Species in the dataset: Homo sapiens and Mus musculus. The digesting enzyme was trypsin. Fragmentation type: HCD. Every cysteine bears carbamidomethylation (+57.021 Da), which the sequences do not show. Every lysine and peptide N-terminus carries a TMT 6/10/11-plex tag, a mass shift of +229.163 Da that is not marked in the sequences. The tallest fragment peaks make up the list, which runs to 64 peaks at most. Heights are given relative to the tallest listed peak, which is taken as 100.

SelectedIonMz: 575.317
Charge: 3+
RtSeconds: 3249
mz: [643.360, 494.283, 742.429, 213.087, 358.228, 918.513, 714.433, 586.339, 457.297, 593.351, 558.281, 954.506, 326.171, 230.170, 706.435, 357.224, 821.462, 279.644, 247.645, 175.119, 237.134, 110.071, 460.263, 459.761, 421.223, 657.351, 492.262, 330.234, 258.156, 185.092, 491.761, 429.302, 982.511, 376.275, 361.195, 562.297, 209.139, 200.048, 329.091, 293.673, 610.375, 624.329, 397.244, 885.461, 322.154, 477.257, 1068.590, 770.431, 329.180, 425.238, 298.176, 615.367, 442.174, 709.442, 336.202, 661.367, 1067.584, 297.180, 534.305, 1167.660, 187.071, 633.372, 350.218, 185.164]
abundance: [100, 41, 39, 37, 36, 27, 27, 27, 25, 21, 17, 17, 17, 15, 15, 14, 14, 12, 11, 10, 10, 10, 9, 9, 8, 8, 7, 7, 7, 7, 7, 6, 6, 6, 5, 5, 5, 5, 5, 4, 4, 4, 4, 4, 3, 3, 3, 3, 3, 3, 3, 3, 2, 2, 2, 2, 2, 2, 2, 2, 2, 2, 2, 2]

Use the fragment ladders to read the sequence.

The 3+ precursor at m/z 575.317 corresponds to a neutral mass of 1722.929 Da.

y series read C-terminus first; origin at water plus a proton (19.018):
y1 175.119: +156.101 = R
y2 322.154: +147.035 = M(+15.99)
y3 421.223: +99.069 = V
y4 558.281: +137.058 = H
y5 657.351: +99.070 = V
y6 770.431: +113.080 = L/I
y7 885.461: +115.030 = D
y8 982.511: +97.050 = P
End of the y ladder to MH+: 741.43 = a gap (residues unknown)

We read the b series from the N-terminus, starting from a proton (1.007):
b1 358.228: +357.221 = Q with the terminal +229.16
b2 457.297: +99.069 = V
b3 586.339: +129.042 = E
b4 643.360: +57.021 = G
b5 742.429: +99.069 = V
b7 954.506: +212.077 = a mass that would fit D + P
b8 1067.584: +113.078 = L/I

Record: peptide QVEGVPDLVHVM(ox)R, matched; mass 1722.929 Da, calculated. Telling L from I takes more than these masses.

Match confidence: 99%
Interpreted peaks:
  110.071 imm H
  175.119 y1
  185.092 int(PD-CO)
  187.071 int(EG)
  209.139 int(VH-CO)
  213.087 int(PD)
  230.170 cleaved tag
  237.134 int(VH)
  247.645 y4-CH4SO++
  258.156 y2-CH4SO
  279.644 y4++
  297.180 y5-CH4SO++
  322.154 y2
  326.171 int(PDL)
  329.180 y5++
  330.234 a1
  336.202 int(VHV)
  350.218 int(LVH)
  357.224 y3-CH4SO
  358.228 b1
  421.223 y3
  425.238 int(VPDL)
  429.302 a2
  457.297 b2
  459.761 y8-CH4SO++
  460.263 y8-CH4SO++ isotope
  491.761 y8++
  492.262 y8++ isotope
  494.283 y4-CH4SO
  558.281 y4
  562.297 int(PDLVH)
  586.339 b3
  593.351 y5-CH4SO
  615.367 a4
  643.360 b4
  657.351 y5
  661.367 int(PDLVHV)
  706.435 y6-CH4SO
  714.433 a5
  742.429 b5
  770.431 y6
  821.462 y7-CH4SO
  885.461 y7
  918.513 y8-CH4SO
  954.506 b7
  982.511 y8
  1067.584 b8